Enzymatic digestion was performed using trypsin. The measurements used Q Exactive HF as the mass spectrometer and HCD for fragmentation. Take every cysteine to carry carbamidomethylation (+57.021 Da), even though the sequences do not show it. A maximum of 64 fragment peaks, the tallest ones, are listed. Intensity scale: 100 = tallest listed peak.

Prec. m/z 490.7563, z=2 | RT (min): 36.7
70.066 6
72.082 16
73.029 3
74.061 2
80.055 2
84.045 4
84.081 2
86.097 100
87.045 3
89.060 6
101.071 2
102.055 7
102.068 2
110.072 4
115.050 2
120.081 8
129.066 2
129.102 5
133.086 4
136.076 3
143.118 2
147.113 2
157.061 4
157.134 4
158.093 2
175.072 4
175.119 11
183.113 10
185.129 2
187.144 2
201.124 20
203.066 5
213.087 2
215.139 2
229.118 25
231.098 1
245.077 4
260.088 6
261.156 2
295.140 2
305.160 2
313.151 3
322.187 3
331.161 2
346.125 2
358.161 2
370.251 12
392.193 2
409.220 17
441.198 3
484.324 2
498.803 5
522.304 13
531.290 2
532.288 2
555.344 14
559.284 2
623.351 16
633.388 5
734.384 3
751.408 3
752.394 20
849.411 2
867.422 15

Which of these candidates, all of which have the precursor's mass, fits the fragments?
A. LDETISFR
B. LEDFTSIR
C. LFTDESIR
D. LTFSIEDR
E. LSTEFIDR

A = LDETISFR. Tally of matched b and y ions: 9 for A, 4 for B, 3 for C, 3 for D and 3 for E.

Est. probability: 99%
Peak annotations: 175.119 -> y1+ | 322.187 -> y2+ | 409.220 -> y3+ | 522.304 -> y4+ | 623.351 -> y5+ | 752.394 -> y6+ | 867.422 -> y7+ | 229.118 -> b2+ | 358.161 -> b3+ | 158.093 -> y1-NH3+ | 305.160 -> y2-NH3+ | 392.193 -> y3-NH3+ | 734.384 -> y6-H2O+ | 849.411 -> y7-H2O+ | 441.198 -> b4-H2O+ | 201.124 -> a2+ | 187.144 -> TI-CO internal | 213.087 -> ET-H2O internal | 215.139 -> TI internal | 231.098 -> ET internal | 245.077 -> DE internal | 346.125 -> DET internal | 74.061 -> imm T | 84.045 -> imm E-H2O | 86.097 -> imm L/I | 102.055 -> imm E | 120.081 -> imm F